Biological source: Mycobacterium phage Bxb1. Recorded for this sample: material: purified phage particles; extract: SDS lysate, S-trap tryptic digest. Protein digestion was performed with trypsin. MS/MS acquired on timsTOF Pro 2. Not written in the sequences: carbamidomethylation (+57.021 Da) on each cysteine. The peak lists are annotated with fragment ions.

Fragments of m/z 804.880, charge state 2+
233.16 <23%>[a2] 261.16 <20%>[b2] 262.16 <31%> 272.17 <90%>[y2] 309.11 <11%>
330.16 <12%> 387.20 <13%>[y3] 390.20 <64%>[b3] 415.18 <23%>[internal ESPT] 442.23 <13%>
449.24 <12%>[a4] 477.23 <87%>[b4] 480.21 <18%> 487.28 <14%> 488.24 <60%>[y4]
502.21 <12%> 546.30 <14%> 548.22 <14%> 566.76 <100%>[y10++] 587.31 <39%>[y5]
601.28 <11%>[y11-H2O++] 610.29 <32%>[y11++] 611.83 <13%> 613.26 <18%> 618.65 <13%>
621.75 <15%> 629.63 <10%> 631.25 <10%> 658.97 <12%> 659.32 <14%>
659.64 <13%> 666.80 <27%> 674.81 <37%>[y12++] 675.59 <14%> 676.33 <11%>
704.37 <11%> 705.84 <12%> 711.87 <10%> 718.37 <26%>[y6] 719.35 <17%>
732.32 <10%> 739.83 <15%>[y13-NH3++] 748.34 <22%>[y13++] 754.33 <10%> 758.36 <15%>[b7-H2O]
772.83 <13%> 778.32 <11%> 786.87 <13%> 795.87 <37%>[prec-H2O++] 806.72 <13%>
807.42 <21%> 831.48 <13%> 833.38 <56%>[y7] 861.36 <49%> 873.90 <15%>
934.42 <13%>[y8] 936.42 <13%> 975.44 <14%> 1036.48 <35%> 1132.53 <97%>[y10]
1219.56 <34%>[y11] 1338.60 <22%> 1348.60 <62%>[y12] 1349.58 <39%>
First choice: LFESPTTDMVTDPR (99%)
Calculated monoisotopic mass: 1607.7501 Da
Matched intensity: 60%
Backbone bonds with an ion: 11 of 13
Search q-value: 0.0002
Measured neutral mass: 1607.745 Da
Order taken from the database: P5-T6, P13-R14